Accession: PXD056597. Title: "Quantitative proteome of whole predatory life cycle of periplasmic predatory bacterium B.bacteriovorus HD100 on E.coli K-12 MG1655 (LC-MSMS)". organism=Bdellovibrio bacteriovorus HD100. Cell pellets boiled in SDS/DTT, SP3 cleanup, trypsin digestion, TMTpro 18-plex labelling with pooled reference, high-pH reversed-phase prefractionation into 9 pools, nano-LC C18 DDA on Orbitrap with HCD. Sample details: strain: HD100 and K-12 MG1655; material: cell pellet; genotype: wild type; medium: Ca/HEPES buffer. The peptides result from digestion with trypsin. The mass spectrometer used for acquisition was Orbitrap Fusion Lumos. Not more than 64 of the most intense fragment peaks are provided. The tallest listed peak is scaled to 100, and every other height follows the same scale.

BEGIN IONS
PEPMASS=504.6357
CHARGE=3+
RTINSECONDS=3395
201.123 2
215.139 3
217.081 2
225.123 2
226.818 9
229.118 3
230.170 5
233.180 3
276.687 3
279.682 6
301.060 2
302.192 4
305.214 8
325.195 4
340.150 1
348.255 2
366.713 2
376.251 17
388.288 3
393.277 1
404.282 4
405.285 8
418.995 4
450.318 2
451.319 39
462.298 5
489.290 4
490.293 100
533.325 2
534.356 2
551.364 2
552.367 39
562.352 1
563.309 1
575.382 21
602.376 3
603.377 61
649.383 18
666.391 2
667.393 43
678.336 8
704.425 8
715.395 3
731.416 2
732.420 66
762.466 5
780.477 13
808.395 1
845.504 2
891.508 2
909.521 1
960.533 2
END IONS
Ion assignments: 451.32 y1 | 552.37 y2 | 276.69 y2^2 | 667.39 y3 | 780.48 y4 | 909.52 y5 | 376.25 b1 | 490.29 b2 | 603.38 b3 | 732.42 b4 | 845.50 b5 | 960.53 b6 | 534.36 y2-H2O | 649.38 y3-H2O | 325.20 y3-H2O^2 | 762.47 y4-H2O | 891.51 y5-H2O | 715.40 b4-NH3 | 348.26 a1 | 462.30 a2 | 575.38 a3 | 704.43 a4 | 201.12 int. ID-CO | 217.08 int. DT | 229.12 int. ID | 305.21 cleaved tag
Peptide candidates: {"(tmtpro)-ANIEIDTK(tmtpro)": "high"}
Chemical formula: C54[13C]14H116N12[15N]4O21; Explained intensity: 84%; Cleavages seen: 7 of 7; Protein: Uncharacterized protein (Bd1687, Q6MME7); Location: 153-160; Precursor neutral mass: 1510.885 Da; Order taken from the database: none